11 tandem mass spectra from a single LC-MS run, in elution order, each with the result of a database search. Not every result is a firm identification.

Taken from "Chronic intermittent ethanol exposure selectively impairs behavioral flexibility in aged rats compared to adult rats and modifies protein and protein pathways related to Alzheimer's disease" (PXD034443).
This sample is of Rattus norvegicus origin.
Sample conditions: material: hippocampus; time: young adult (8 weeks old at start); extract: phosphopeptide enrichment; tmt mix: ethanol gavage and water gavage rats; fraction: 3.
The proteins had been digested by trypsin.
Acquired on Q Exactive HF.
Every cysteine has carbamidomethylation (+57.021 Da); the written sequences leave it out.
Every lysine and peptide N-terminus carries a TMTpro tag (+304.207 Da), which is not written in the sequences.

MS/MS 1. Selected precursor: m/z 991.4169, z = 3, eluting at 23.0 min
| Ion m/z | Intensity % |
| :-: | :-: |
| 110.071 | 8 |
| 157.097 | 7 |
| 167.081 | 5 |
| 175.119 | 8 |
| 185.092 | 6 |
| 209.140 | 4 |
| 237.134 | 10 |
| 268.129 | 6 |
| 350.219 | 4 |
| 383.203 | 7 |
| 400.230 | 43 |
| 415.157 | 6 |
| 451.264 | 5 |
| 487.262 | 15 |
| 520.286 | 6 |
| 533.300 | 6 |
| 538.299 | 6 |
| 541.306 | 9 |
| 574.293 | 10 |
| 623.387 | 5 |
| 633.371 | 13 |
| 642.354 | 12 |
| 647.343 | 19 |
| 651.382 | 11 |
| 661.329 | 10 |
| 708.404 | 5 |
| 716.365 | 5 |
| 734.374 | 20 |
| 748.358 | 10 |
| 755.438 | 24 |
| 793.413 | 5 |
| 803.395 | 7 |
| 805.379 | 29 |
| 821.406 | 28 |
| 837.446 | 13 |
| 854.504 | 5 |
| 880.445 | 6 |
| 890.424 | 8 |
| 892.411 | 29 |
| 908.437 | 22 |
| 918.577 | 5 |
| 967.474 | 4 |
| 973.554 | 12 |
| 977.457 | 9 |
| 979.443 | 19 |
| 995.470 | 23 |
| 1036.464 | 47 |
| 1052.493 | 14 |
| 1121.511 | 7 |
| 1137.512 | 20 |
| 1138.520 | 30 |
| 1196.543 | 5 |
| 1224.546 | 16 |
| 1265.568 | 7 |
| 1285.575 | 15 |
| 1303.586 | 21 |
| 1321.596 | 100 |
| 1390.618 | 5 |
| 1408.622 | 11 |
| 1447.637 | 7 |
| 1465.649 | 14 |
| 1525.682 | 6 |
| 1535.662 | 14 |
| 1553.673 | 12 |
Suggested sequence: GGGGNSSSSGSGSGSGS[Phospho]PSTGSSGSSSSPGAR, uncertain, 60%; else GGGGNSSSSGSGS[Phospho]GSGSPSTGSSGSSSSPGAR, outside chance, 20%; else GGGGNSSSSGSGSGS[Phospho]GSPSTGSSGSSSSPGAR, outside chance, 15%
These differ only in where the modification sits.
Fragment matches (first sequence):
PS-CO internal 157.097
PS-H2O internal 167.081
y1 175.119
PS internal 185.092
y4-NH3 383.203
y4 400.230
y5 487.262
b4 533.300
y6 574.293
b5 647.343
y7 661.329
b6-H2O 716.365
b6 734.374
y8 748.358
a7 793.413
b7-H2O 803.395
y9 805.379
b7 821.406
a8 880.445
b8-H2O 890.424
y10 892.411
b8 908.437
a9 967.474
b9-H2O 977.457
y11 979.443
b9 995.470
y12 1036.464
b10 1052.493
b11-H2O 1121.511
y13 1137.512
b12 1196.543
y14 1224.546
b13-H2O 1265.568
y15-H2O 1303.586
y15 1321.596
y16-H3PO4 1390.618
y17-H3PO4 1447.637
b17-H3PO4 1553.673

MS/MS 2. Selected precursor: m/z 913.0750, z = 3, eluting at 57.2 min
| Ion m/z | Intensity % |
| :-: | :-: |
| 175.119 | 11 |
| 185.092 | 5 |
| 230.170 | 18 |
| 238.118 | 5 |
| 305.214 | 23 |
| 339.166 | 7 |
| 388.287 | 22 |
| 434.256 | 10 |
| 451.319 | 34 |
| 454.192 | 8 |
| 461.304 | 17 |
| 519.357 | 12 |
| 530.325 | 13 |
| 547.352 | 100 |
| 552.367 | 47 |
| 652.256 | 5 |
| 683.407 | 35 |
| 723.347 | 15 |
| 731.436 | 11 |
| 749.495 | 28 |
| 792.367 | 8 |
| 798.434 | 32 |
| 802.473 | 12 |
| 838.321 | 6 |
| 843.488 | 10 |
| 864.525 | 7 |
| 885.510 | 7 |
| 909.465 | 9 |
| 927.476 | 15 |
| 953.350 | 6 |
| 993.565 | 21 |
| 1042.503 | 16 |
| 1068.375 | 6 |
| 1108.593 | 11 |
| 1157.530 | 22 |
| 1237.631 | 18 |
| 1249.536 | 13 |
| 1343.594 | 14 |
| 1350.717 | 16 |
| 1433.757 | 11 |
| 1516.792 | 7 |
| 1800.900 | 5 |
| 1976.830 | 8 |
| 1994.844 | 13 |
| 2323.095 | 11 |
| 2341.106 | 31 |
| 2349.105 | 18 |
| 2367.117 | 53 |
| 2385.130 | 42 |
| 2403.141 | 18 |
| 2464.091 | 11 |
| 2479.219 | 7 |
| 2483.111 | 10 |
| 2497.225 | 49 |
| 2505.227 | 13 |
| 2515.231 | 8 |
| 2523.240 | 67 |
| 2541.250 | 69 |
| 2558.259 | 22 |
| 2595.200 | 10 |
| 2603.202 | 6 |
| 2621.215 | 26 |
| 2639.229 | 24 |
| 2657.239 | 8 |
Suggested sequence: ESSDS[Phospho]TNTT[Phospho]IEDEDAKAR, uncertain, 50%; else ESSDS[Phospho]T[Phospho]NTTIEDEDAKAR, outside chance, 15%; else ESSDS[Phospho]TNT[Phospho]TIEDEDAKAR, outside chance, 10%; else ESSDST[Phospho]NTT[Phospho]IEDEDAKAR, outside chance, 5%; else something unlisted, outside chance, 20%
These differ only in where the modification sits.
Fragment matches (first sequence):
y1 175.119
tag ion 305.214
b1 434.256
b4 723.347
y4 749.495
b5-H3PO4 792.367
y5 864.525
y6 993.565
y7 1108.593
y8 1237.631
y9 1350.717
y10-H3PO4 1433.757

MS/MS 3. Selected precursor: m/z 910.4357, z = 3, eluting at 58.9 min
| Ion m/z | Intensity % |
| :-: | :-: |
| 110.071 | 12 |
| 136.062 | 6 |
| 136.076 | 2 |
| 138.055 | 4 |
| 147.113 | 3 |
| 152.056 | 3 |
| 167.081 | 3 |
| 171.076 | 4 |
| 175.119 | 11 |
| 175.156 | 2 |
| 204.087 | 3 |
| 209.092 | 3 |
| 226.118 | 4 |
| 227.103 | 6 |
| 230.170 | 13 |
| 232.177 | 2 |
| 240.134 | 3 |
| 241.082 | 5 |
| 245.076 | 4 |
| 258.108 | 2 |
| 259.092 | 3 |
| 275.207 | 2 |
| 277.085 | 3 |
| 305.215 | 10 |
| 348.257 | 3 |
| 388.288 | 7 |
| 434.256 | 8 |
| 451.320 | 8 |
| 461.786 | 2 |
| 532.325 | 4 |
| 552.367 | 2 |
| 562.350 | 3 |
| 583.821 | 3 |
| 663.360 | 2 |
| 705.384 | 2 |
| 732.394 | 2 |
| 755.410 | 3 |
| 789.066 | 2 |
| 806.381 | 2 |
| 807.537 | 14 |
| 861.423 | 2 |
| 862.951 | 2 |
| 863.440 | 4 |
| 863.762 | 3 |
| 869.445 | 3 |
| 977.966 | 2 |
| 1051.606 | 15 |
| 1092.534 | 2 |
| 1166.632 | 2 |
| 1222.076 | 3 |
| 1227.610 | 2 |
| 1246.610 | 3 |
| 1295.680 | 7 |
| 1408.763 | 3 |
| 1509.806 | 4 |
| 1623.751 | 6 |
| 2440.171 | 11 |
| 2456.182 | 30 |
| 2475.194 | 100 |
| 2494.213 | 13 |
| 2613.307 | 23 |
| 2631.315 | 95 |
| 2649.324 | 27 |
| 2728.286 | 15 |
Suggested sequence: ESSES[Phospho]TNTTIEDEDTKVR, outside chance, 30%; else ESS[Phospho]ESTNTTIEDEDTKVR, outside chance, 25%; else ES[Phospho]SESTNTTIEDEDTKVR, outside chance, 25%; else ESSEST[Phospho]NTTIEDEDTKVR, outside chance, 10%
These differ only in where the modification sits.
Fragment matches (first sequence):
y1 175.119
tag ion 305.215
b1 434.256
y5++ 461.786
y7++ 583.821
y10++ 755.410
b5-H3PO4 806.381
y4 807.537
y12++ 862.951
y6 1051.606
y7 1166.632
y8 1295.680
y9 1408.763
y10 1509.806

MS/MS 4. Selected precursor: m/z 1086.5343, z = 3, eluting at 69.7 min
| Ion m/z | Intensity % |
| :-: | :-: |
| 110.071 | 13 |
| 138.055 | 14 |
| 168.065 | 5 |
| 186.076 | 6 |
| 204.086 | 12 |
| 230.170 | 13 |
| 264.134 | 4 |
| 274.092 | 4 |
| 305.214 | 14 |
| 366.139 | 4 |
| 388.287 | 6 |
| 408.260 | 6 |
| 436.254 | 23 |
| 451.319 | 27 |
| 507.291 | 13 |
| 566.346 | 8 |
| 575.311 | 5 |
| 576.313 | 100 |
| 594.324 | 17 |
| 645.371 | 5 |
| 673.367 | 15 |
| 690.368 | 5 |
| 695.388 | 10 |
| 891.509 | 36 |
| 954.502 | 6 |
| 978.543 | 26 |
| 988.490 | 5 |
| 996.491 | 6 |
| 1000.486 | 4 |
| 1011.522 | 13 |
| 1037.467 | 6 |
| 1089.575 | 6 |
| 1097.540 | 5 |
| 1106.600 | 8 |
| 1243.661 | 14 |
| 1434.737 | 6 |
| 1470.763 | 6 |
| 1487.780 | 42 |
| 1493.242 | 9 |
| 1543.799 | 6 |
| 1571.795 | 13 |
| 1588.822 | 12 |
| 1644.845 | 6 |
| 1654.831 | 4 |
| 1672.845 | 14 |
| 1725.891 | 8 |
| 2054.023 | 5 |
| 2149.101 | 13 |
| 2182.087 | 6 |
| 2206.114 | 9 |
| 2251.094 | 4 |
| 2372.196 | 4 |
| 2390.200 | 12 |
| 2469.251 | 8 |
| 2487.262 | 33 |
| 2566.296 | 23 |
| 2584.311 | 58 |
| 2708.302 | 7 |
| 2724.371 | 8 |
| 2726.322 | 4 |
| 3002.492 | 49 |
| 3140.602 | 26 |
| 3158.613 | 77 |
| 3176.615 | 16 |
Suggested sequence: MASPPPS[Phospho]GPPSAAHTPFHQSPVEDK, uncertain, 50%; else MAS[Phospho]PPPSGPPSAAHTPFHQSPVEDK, uncertain, 45%; else MASPPPSGPPS[Phospho]AAHTPFHQSPVEDK, outside chance, 5%
These differ only in where the modification sits.
Fragment matches (first sequence):
H immonium 110.071
tag ion 305.214
a1 408.260
b1 436.254
y1 451.319
b2 507.291
y2 566.346
b3-H2O 576.313
b3 594.324
b4-H2O 673.367
y3 695.388
y5 891.509
b7-H3PO4 954.502
y6 978.543
b8-H3PO4 1011.522
y7-NH3 1089.575
y7 1106.600
y8 1243.661
b13-H3PO4 1434.737
y10-NH3 1470.763
y10 1487.780
b14-H3PO4 1571.795
y11 1588.822
b15-H3PO4 1672.845
y12 1725.891
b18-H3PO4 2054.023
y17 2149.101
b19-H3PO4 2182.087
y18 2206.114
y20-H3PO4 2372.196
y21-H3PO4 2469.251
y22-H3PO4 2566.296
y24-H3PO4 2724.371

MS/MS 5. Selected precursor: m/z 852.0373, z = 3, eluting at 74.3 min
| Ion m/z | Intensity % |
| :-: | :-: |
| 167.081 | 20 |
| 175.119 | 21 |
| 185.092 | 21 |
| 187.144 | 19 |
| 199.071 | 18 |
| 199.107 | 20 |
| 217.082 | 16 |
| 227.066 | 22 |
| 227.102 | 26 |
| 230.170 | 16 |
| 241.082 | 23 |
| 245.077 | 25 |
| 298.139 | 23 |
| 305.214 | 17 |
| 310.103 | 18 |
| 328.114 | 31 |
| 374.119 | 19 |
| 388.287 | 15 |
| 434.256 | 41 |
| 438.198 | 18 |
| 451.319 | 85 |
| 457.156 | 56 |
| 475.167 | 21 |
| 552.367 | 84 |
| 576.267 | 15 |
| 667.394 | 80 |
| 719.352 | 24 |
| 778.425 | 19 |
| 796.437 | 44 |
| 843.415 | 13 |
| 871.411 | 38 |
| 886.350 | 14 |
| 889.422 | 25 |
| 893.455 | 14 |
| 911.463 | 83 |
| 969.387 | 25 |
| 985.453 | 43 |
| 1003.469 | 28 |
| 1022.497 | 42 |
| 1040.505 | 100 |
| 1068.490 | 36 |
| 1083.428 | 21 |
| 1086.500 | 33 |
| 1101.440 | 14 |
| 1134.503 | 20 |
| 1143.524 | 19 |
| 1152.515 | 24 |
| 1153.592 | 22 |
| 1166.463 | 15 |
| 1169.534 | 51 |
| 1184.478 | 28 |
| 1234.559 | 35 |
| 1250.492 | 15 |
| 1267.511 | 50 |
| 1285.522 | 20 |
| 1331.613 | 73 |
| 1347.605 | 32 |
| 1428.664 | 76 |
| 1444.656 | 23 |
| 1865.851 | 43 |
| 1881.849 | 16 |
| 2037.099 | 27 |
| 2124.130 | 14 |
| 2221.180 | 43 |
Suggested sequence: ESS[Phospho]ES[Phospho]TNTTIEDEDTK, uncertain, 55%; else ES[Phospho]SES[Phospho]TNTTIEDEDTK, outside chance, 25%; else ESS[Phospho]EST[Phospho]NTTIEDEDTK, outside chance, 10%
These differ only in where the modification sits.
Fragment matches (first sequence):
tag ion 305.214
EDE internal 374.119
b1 434.256
y1 451.319
y2 552.367
y3 667.394
b4-H3PO4 719.352
y4-H2O 778.425
y4 796.437
b5-H3PO4 886.350
y5-H2O 893.455
y5 911.463
y6-H2O 1022.497
y6 1040.505
b7-H3PO4 1101.440
y7 1153.592

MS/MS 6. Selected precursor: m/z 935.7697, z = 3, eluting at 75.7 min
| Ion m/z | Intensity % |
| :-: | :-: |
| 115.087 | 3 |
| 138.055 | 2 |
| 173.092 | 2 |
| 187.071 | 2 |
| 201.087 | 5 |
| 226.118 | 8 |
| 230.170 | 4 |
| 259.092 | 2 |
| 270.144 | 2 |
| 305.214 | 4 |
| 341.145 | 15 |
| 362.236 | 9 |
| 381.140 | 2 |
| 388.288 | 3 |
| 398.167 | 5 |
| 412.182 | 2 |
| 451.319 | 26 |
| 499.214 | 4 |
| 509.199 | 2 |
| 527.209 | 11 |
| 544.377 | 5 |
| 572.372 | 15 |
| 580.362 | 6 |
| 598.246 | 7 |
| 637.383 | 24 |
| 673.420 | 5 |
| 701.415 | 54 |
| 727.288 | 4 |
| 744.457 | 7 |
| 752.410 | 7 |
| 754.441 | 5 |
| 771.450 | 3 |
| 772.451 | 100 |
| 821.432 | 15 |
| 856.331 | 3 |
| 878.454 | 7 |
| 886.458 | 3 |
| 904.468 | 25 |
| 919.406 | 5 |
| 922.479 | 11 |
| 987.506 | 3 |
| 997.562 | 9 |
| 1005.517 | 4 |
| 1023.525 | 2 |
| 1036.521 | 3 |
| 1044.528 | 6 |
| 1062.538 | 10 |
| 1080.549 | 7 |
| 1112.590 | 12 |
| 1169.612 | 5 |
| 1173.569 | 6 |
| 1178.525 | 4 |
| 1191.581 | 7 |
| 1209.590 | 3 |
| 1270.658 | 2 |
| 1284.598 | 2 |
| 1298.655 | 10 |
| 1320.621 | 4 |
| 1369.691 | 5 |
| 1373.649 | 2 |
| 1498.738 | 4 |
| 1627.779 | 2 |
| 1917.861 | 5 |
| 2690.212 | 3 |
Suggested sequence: GPLEAPQDGEAEEGTTS[Phospho]DGEK, secure, 99%
Fragment matches:
EA-CO internal 173.092
GE internal 187.071
EA internal 201.087
PQ internal 226.118
EE internal 259.092
tag ion 305.214
PQD internal 341.145
b1 362.236
PQDG internal 398.167
APQD internal 412.182
y1 451.319
PQDGE internal 527.209
a3 544.377
b3 572.372
y2 580.362
PQDGEA internal 598.246
y3 637.383
a4 673.420
b4 701.415
a5 744.457
y4 752.410
b5-H2O 754.441
b5 772.451
y5-H3PO4 821.432
y5 919.406
y6-H3PO4 922.479
b7 997.562
y7-H3PO4 1023.525
y8-H3PO4 1080.549
b8 1112.590
b9 1169.612
y8 1178.525
y9-H3PO4 1209.590
a10 1270.658
b10 1298.655
b11 1369.691
b12 1498.738
b13 1627.779

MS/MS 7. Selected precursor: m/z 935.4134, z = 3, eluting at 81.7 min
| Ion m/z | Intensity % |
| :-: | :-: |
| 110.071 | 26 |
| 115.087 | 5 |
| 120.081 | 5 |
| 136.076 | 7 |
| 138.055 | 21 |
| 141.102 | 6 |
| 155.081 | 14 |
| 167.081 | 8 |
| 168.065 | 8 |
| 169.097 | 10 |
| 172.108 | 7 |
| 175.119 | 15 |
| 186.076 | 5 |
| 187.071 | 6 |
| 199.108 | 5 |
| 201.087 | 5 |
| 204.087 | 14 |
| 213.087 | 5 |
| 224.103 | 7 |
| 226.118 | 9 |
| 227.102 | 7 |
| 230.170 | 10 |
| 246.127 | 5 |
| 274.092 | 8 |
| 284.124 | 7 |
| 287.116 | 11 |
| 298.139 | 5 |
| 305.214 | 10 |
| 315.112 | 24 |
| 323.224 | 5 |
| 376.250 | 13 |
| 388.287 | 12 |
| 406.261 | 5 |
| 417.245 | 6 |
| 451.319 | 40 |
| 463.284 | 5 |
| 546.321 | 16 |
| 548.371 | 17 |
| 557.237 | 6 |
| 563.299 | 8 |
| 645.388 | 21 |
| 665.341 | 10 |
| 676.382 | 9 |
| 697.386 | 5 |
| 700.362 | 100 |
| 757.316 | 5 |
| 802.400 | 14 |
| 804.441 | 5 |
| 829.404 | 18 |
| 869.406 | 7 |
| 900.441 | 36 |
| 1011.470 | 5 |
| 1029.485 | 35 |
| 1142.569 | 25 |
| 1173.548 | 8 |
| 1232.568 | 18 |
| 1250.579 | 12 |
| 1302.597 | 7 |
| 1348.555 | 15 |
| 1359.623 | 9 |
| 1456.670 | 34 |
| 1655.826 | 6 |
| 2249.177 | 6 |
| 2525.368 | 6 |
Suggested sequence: AST[Phospho]VGSSDSGDPGCLEAEPGELER, probable, 85%; else ASTVGS[Phospho]SDSGDPGCLEAEPGELER, outside chance, 5%
These differ only in where the modification sits.
Fragment matches (first sequence):
PG internal 155.081
y1 175.119
GE internal 187.071
EP-CO internal 199.108
EA internal 201.087
DP internal 213.087
EP internal 227.102
EPG internal 284.124
AEP internal 298.139
tag ion 305.214
PGC internal 315.112
b1 376.250
y3 417.245
b2 463.284
b3-H3PO4 546.321
PGCLE internal 557.237
b4-H3PO4 645.388
y6 700.362
y7 829.404
b6-H2O 869.406
y8 900.441
y9-H2O 1011.470
y9 1029.485
y10 1142.569
b11-H3PO4 1250.579
y11 1302.597
b11 1348.555
y12 1359.623
y13 1456.670

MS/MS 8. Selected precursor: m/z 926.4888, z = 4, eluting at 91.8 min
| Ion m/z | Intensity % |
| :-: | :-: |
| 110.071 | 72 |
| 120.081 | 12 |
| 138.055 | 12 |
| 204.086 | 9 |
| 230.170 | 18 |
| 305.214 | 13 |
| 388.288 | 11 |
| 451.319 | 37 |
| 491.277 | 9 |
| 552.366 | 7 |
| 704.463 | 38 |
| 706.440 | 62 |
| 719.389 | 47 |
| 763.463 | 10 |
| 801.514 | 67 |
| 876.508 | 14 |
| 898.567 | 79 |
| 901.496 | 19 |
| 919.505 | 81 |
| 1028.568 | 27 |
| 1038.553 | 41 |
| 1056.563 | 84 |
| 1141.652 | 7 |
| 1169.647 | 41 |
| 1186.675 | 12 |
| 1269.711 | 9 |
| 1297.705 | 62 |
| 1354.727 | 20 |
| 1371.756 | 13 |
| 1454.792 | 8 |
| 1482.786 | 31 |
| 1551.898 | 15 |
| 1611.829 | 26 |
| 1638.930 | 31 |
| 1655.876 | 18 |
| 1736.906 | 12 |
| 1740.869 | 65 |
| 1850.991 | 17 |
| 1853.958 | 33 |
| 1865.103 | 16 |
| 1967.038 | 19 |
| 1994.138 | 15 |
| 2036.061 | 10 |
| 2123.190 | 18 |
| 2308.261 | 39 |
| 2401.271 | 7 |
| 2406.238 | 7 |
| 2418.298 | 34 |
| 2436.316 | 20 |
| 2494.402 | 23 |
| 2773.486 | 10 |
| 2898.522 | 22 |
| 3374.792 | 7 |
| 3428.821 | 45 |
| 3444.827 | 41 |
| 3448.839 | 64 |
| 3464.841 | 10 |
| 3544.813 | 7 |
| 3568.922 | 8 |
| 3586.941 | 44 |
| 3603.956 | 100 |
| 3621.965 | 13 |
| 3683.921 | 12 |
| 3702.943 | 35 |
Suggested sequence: EGLDISHLQGQEELLSSQEKS[Phospho]PGTK, favoured, 80%; else EGLDISHLQGQEELLSS[Phospho]QEKSPGTK, outside chance, 15%
These differ only in where the modification sits.
Fragment matches (first sequence):
H immonium 110.071
tag ion 305.214
y1 451.319
b2 491.277
y2 552.366
y4 706.440
b4 719.389
y11-H3PO4++ 876.508
b6-H2O 901.496
b6 919.505
a7 1028.568
b7-H2O 1038.553
b7 1056.563
a8 1141.652
b8 1169.647
a9 1269.711
b9 1297.705
b10 1354.727
a11 1454.792
b11 1482.786
y9-H3PO4 1551.898
b12 1611.829
y10-H3PO4 1638.930
y10 1736.906
b13 1740.869
b14 1853.958
y12-H3PO4 1865.103
b15 1967.038
y13-H3PO4 1994.138
b16-H2O 2036.061
y14-H3PO4 2123.190
y16-H3PO4 2308.261
y16 2406.238
y17-H3PO4 2436.316
y20-H3PO4 2773.486
precursor 3702.943

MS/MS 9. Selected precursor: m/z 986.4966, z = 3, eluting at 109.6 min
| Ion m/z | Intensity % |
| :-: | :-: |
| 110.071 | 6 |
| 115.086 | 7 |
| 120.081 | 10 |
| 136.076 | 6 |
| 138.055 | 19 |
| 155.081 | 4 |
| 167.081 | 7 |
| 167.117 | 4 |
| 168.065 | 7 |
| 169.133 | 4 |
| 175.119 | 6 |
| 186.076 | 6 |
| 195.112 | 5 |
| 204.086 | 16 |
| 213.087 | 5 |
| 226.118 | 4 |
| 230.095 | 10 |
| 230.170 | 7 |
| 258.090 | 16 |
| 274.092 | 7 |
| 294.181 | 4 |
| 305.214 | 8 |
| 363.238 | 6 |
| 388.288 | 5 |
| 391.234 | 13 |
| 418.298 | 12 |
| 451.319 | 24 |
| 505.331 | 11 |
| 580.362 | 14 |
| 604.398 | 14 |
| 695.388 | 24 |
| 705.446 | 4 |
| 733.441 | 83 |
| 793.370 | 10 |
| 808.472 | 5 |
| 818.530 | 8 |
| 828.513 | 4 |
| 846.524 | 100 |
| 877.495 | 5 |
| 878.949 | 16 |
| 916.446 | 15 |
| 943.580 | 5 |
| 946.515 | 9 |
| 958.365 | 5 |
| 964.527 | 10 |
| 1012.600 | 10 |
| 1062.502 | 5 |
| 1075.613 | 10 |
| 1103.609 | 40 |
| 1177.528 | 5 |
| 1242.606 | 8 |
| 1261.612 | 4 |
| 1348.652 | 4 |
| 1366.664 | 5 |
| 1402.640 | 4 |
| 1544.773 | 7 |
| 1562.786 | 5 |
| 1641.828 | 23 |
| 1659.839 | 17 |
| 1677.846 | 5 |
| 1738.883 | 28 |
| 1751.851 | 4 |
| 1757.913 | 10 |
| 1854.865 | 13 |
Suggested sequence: LSVEIPCPPPVSEADSS[Phospho]IDEK, probable, 85%; else LSVEIPCPPPVSEADS[Phospho]SIDEK, outside chance, 10%
These differ only in where the modification sits.
Fragment matches (first sequence):
PP-CO internal 167.117
PP internal 195.112
PC-CO internal 230.095
PC internal 258.090
PPV internal 294.181
tag ion 305.214
PPPV internal 391.234
b1 418.298
y1 451.319
b2 505.331
y2 580.362
b3 604.398
y3 695.388
a4 705.446
b4 733.441
y4 808.472
a5 818.530
b5-H2O 828.513
b5 846.524
y5-H3PO4 877.495
y14-H3PO4++ 878.949
b6 943.580
y6-H3PO4 964.527
y6 1062.502
a7 1075.613
b7 1103.609
y7 1177.528
y10-H3PO4 1366.664
y12-H3PO4 1562.786
y13-H3PO4 1659.839
y14 1854.865

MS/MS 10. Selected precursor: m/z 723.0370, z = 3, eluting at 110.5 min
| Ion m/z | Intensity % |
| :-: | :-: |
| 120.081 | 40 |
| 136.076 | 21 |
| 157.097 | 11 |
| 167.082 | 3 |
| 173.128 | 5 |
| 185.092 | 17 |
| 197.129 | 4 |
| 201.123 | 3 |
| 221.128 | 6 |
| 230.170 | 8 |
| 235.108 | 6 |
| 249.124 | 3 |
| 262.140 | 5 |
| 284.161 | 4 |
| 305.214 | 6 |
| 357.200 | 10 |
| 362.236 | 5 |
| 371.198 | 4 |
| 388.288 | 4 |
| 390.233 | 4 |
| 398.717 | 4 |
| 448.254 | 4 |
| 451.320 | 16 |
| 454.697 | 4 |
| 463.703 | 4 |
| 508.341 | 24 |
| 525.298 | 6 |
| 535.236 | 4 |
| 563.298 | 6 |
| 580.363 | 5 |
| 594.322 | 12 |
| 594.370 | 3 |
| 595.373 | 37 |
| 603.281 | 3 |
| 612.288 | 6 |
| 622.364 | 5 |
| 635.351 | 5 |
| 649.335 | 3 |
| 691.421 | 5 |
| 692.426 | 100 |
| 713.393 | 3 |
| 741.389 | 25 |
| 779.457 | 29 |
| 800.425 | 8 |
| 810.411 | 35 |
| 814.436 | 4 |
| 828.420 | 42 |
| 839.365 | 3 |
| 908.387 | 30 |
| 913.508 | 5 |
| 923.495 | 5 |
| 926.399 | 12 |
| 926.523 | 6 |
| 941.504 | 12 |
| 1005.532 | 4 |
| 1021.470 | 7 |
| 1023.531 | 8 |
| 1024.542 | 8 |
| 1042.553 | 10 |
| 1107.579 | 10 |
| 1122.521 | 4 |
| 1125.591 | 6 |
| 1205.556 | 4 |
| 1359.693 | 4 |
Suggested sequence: GYS[Phospho]FSLTTFSPSGK, secure, 99%
Fragment matches:
F immonium 120.081
Y immonium 136.076
SP-CO internal 157.097
SP-H2O internal 167.082
SL-CO internal 173.128
SP internal 185.092
SL internal 201.123
TF-CO internal 221.128
FS internal 235.108
TF internal 249.124
tag ion 305.214
b1 362.236
y5++ 390.233
y1 451.320
y2 508.341
b2 525.298
b3-H3PO4 594.322
y3 595.373
y4 692.426
b4-H3PO4 741.389
y5 779.457
b5-H3PO4 828.420
b4 839.365
b5-H2O 908.387
b5 926.399
y6 926.523
b6-H3PO4 941.504
b6-H2O 1021.470
b7-H3PO4 1042.553
b7-H2O 1122.521

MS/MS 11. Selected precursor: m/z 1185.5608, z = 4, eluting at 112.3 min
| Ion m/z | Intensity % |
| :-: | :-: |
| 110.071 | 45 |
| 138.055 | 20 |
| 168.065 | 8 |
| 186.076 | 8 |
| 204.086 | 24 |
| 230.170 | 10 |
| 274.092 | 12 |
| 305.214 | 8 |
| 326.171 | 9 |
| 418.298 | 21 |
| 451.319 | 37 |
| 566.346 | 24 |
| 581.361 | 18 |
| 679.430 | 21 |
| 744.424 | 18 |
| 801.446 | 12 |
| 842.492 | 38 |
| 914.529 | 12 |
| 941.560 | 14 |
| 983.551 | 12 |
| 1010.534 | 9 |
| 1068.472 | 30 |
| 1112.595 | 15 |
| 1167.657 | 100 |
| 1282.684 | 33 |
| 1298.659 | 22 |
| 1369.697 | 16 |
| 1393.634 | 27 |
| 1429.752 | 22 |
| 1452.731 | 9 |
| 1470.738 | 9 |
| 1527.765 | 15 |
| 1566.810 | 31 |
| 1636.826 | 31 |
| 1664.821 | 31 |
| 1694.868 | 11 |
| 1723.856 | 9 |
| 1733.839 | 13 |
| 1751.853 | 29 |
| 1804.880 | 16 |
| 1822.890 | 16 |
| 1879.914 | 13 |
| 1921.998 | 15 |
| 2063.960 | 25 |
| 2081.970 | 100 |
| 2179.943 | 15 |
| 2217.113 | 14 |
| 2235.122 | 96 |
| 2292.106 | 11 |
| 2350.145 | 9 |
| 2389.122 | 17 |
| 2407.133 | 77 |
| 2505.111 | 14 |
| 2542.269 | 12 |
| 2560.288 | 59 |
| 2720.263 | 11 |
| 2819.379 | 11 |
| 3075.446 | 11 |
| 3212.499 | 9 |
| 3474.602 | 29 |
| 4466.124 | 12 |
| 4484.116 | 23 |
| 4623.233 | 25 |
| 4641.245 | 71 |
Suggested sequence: LYYGLS[Phospho]EGEATGHSAGSDPLDPTDLNGAHFDPEVYLDK, secure, 99%
Fragment matches:
H immonium 110.071
tag ion 305.214
DPL internal 326.171
b1 418.298
y1 451.319
y2 566.346
b2 581.361
y3 679.430
b3 744.424
b4 801.446
y4 842.492
b5 914.529
y5 941.560
b6-H3PO4 983.551
b7-H3PO4 1112.595
y7 1167.657
y8 1282.684
b9-H3PO4 1298.659
b10-H3PO4 1369.697
y9 1429.752
b11-H3PO4 1470.738
b12-H3PO4 1527.765
y10 1566.810
b13-H3PO4 1664.821
y12 1694.868
b14-H3PO4 1751.853
b15-H3PO4 1822.890
b16-H3PO4 1879.914
y14 1921.998
b18-H3PO4 2081.970
b18 2179.943
y17-H2O 2217.113
y17 2235.122
b20-H3PO4 2292.106
y18 2350.145
b21-H3PO4 2407.133
b21 2505.111
y20-H2O 2542.269
y20 2560.288
b24-H3PO4 2720.263
y23 2819.379
b28-H3PO4 3075.446
b29-H3PO4 3212.499
b31-H3PO4 3474.602